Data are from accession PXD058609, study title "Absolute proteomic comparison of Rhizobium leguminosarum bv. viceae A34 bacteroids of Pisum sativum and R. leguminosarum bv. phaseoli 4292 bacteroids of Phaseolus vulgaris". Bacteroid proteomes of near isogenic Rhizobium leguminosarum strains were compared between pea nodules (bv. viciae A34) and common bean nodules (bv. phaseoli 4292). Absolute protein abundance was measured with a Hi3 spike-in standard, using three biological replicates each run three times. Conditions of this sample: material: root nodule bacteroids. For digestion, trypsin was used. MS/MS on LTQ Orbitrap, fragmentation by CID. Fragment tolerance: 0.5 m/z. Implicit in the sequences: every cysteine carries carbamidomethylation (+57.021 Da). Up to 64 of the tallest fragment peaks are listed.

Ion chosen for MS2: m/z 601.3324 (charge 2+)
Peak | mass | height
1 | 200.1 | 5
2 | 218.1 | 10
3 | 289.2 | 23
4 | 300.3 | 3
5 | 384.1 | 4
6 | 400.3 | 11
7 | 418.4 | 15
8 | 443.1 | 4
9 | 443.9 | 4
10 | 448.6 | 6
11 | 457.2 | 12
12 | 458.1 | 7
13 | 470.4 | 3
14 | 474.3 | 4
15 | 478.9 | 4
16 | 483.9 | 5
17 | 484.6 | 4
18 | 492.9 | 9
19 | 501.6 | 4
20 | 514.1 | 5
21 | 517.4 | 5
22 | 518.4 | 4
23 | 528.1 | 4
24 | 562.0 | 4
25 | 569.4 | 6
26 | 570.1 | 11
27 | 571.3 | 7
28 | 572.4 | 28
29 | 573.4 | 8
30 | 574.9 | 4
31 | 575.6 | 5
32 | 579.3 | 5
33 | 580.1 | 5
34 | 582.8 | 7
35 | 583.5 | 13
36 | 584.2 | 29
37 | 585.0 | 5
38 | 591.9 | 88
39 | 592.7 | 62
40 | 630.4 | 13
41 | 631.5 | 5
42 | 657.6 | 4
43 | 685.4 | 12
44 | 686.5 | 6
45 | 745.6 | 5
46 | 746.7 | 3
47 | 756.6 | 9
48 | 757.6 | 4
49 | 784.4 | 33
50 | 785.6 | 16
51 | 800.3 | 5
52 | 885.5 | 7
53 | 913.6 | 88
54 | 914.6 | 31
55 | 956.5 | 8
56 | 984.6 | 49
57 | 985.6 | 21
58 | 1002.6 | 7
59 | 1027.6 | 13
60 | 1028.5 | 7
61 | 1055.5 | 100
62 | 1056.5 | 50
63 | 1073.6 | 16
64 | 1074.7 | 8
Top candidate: AQTRDIVEAAK
Confidence: 0.99
Modifications: none; Theoretical neutral mass: 1200.6463 Da; Explained intensity: 69%; Bond coverage: 8 of 10; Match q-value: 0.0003; Protein: Bifunctional 2',3'-cyclic-nucleotide 2'-phosphodiesterase/3'-nucleotidase (E0H31_09320, A0A8G2MR38); Taxon: Rhizobium leguminosarum
Ion assignments:
200.1  b2
218.1  y2
289.2  y3
400.3  y4-H2O
418.4  y4
457.2  b4
492.9  b9^2 or y9-H2O^2
517.4  y5
572.4  b5
573.4  b5 iso1
591.9  p-H2O^2
630.4  y6
631.5  y6 iso1
685.4  b6
686.5  b6 iso1
745.6  y7
784.4  b7
785.6  b7 iso1
913.6  b8
914.6  b8 iso1
984.6  b9
985.6  b9 iso1
1002.6  y9
1027.6  a10
1055.5  b10
1056.5  b10 iso1